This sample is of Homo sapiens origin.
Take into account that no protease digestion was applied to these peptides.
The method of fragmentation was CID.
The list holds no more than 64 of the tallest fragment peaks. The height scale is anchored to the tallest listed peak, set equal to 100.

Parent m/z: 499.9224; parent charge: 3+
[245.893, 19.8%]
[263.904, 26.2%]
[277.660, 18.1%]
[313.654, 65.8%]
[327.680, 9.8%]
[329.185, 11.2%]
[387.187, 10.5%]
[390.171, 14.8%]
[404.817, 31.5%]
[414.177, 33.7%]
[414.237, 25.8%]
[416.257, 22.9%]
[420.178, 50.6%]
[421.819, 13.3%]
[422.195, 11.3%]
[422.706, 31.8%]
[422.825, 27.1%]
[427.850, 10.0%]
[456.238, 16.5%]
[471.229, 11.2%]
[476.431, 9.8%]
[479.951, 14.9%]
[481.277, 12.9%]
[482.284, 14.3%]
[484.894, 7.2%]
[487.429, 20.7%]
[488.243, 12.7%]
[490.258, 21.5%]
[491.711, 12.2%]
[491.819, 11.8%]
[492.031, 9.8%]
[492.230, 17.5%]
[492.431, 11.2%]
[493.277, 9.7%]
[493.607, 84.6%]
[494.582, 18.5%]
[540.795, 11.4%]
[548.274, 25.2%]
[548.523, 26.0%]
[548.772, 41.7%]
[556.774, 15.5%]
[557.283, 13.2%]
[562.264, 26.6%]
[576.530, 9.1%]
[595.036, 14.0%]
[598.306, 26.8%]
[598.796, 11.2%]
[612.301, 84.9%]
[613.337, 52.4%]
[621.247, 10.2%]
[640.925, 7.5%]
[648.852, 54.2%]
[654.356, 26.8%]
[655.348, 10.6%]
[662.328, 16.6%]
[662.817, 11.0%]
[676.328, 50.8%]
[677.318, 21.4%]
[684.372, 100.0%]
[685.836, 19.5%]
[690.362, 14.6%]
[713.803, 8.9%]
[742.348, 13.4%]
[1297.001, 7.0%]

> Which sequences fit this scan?
[Gln->pyro-Glu]-QSRRDFAPPGQQK, 0.99

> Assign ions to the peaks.
b_5(2+) (313.654), y_6(2+) (327.680), b_6(2+) (387.187), b_7(2+) (422.706), b_8(2+) (471.229), b_10(2+) (548.274), b_11(2+) (612.301), y_6 (654.356), b_12(2+) (676.328)

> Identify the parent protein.
Voltage-gated monoatomic cation channel TMEM109 (TMEM109, Q9BVC6), residues 34 to 46.

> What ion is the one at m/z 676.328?
At m/z 676.328 the ion is b_12(2+), which denotes the first 12 residues (QSRRDFAPPGQQ), charge 2+.

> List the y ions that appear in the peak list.
y6.

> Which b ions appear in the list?
b5, b6, b7, b8, b10, b11 and b12.